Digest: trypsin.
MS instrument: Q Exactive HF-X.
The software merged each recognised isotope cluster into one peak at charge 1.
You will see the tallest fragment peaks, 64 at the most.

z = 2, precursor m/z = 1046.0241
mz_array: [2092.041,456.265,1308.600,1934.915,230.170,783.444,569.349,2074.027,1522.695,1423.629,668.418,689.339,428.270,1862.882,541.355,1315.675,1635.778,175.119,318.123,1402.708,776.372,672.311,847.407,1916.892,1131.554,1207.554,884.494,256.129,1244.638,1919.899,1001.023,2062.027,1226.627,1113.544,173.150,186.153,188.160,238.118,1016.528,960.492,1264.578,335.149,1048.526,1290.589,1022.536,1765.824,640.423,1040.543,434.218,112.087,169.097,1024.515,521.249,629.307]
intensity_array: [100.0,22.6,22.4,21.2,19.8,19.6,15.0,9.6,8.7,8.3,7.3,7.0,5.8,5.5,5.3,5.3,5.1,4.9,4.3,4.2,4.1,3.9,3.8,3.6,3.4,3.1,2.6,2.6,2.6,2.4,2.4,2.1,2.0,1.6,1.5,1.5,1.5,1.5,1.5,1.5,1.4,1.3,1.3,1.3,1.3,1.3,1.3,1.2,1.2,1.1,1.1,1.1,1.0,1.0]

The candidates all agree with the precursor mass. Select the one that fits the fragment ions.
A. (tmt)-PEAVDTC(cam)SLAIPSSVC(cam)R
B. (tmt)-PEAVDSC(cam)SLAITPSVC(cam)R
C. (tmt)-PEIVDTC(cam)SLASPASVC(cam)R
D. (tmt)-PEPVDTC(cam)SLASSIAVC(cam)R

C, i.e. (tmt)-PEIVDTC(cam)SLASPASVC(cam)R. b and y ions matched in the spectrum: 7 for A, 7 for B, 22 for C and 6 for D.

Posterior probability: 0.99
Peaks accounted for: 175.12 -> y1; 335.15 -> y2; 434.22 -> y3; 521.25 -> y4; 689.34 -> y6; 776.37 -> y7; 847.41 -> y8; 960.49 -> y9; 1207.55 -> y11; 1308.60 -> y12; 1423.63 -> y13; 1522.70 -> y14; 1635.78 -> y15; 456.27 -> b2; 569.35 -> b3; 668.42 -> b4; 783.44 -> b5; 884.49 -> b6; 1131.55 -> b8; 1244.64 -> b9; 1315.68 -> b10; 1402.71 -> b11; 318.12 -> y2-NH3; 672.31 -> y6-NH3; 1290.59 -> y12-H2O; 1113.54 -> b8-H2O; 1226.63 -> b9-H2O; 428.27 -> a2; 541.36 -> a3; 640.42 -> a4; 169.10 -> int. PA; 238.12 -> int. ASP-H2O; 256.13 -> int. ASP; 112.09 -> imm R-NH3; 230.17 -> cleaved tag